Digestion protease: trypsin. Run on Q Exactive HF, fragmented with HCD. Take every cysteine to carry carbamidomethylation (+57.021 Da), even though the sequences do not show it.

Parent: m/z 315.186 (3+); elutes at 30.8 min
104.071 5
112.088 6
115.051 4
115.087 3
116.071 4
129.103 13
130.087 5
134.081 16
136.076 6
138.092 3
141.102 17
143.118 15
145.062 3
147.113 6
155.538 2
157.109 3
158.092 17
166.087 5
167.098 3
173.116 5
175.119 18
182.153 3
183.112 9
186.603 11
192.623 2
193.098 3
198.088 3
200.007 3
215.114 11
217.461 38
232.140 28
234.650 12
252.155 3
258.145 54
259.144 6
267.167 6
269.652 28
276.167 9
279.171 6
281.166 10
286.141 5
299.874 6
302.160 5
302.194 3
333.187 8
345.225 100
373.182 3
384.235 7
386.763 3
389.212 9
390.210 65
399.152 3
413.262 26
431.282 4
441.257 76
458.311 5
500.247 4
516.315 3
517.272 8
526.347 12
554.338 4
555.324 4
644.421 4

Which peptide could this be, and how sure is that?
RLGGGLGGTR (99%)

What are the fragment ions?
175.119 [y1], 276.167 [y2], 333.187 [y3], 167.098 [y3++], 390.210 [y4], 384.235 [b4], 192.623 [b4++], 441.257 [b5], 554.338 [b6], 157.109 [y1-H2O], 158.092 [y1-NH3], 373.182 [y4-NH3], 186.603 [y4-H2O++], 413.262 [a5], 526.347 [a6], 112.088 [imm(R-NH3)]

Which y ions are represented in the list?
y1, y2, y3 and y4.